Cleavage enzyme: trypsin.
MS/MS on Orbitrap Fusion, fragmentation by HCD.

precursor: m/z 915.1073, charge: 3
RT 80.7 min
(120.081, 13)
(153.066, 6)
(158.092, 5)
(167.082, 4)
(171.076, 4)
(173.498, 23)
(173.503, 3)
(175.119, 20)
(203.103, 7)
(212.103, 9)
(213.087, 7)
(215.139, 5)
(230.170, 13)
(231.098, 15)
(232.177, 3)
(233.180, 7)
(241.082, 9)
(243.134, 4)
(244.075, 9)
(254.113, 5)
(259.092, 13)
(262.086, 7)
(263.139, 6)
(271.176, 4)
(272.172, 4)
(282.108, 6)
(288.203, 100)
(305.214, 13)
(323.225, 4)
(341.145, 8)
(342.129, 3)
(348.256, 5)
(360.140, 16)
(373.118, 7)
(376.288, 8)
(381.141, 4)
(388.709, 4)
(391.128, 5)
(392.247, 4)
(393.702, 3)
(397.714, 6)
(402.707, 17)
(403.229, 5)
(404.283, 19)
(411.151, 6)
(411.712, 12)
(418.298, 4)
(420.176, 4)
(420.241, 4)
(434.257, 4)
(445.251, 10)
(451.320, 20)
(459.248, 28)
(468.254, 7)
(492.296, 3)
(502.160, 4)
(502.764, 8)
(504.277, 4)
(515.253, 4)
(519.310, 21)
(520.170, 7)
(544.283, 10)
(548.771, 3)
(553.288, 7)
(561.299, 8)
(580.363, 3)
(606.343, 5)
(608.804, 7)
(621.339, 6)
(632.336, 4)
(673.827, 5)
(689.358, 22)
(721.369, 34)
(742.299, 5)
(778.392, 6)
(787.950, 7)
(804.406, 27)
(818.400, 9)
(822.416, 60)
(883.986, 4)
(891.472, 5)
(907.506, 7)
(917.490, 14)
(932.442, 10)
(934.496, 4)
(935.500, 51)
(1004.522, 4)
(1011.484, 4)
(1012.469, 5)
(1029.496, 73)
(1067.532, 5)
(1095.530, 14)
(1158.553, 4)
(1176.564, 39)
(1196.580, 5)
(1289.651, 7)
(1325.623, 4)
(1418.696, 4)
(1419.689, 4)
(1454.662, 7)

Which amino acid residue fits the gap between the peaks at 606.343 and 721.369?
The gap amounts to 115.026; the matching residue is aspartate (D) at residue mass 115.027.

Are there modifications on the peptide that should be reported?
Yes. Present: a TMTpro tag on the N-terminus and carbamidomethylation on C7.

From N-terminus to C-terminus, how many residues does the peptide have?
Peptide length = 22 residues.

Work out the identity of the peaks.
175.12: y1+; 288.20: y2+; 403.23: y3+; 504.28: y4+; 561.30: y5+; 632.34: y6+; 689.36: y7+; 818.40: y8+; 932.44: y9+; 1029.50: y10+; 515.25: y10++; 1176.56: y11+; 1289.65: y12+; 1418.70: y13+; 404.28: b1+; 519.31: b2+; 606.34: b3+; 721.37: b4+; 822.42: b5+; 935.50: b6+; 1095.53: b7+; 1196.58: b8+; 1325.62: b9+; 1454.66: b10+; 158.09: y1-NH3+; 271.18: y2-NH3+; 1011.48: y10-H2O+; 1012.47: y10-NH3+; 1158.55: y11-H2O+; 804.41: b5-H2O+; 917.49: b6-H2O+; 376.29: a1+; 907.51: a6+; 1067.53: a7+; 203.10: TE-CO internal; 212.10: PN internal; 213.09: TE-H2O internal; 215.14: TL internal; 231.10: TE internal; 241.08: EE-H2O internal; 243.13: EI internal; 244.08: C[Carbamidomethyl]T-H2O internal; 259.09: EE internal; 262.09: C[Carbamidomethyl]T internal; 341.15: PNE internal; 342.13: TEE-H2O internal; 360.14: TEE internal; 373.12: C[Carbamidomethyl]TE-H2O internal; 391.13: C[Carbamidomethyl]TE internal; 520.17: C[Carbamidomethyl]TEE internal; 120.08: imm(F); 305.21: intact tag; 1419.69: y13+ iso1

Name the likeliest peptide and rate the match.
[TMTpro]-VDSDTLC[Carbamidomethyl]TEEIFPNEGAGTDLR (0.99)

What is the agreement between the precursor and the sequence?
The deviation from the calculated m/z of 915.1066 is +0.8 ppm.

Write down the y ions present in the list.
y1, y2, y3, y4, y5, y6, y7, y8, y9, y10, y11, y12 and y13.

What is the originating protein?
NADH-ubiquinone oxidoreductase 75 kDa subunit, mitochondrial (Ndufs1, Q66HF1), residues 361 to 382.